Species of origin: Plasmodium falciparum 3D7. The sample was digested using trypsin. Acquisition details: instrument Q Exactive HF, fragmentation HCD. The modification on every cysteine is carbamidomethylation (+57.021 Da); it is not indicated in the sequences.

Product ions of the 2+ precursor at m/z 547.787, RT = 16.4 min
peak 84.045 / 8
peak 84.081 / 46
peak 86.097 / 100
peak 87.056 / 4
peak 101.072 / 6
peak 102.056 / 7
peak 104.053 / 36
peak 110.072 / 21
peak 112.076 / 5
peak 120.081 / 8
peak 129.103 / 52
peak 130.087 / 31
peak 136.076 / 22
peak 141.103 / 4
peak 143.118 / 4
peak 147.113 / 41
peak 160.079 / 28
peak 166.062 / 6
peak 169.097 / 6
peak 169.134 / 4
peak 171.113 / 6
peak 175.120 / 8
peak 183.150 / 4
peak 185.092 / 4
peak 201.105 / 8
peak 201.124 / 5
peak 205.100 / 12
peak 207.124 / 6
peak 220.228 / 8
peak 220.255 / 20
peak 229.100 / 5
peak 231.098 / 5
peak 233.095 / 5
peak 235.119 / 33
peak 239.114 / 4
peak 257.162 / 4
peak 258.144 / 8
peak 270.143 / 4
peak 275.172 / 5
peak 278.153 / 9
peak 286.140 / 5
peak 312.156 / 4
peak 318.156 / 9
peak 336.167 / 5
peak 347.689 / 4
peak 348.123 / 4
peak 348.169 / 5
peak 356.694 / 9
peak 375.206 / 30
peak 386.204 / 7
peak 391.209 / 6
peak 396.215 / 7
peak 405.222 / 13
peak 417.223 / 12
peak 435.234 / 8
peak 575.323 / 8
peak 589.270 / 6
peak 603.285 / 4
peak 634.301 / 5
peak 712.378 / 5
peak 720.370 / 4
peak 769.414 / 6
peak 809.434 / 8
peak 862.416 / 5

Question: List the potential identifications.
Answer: IGDPHTVPMK - near certain

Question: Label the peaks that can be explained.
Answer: {"147.113": "y1", "278.153": "y2", "375.206": "y3", "575.323": "y5", "712.378": "y6", "356.694": "y6(2+)", "809.434": "y7", "405.222": "y7(2+)", "171.113": "b2", "286.140": "b3", "720.370": "b7", "129.103": "y1-H2O", "130.087": "y1-NH3", "347.689": "y6-H2O(2+)", "396.215": "y7-H2O(2+)", "603.285": "b6-H2O", "143.118": "a2", "258.144": "a3", "201.105": "internal PM-CO", "201.124": "internal TV", "207.124": "internal PH-CO", "229.100": "internal PM", "235.119": "internal PH", "239.114": "internal HT", "318.156": "internal PHT-H2O", "336.167": "internal PHT", "435.234": "internal PHTV", "84.081": "K-NH3 immonium", "86.097": "L/I immonium", "104.053": "M immonium", "110.072": "H immonium"}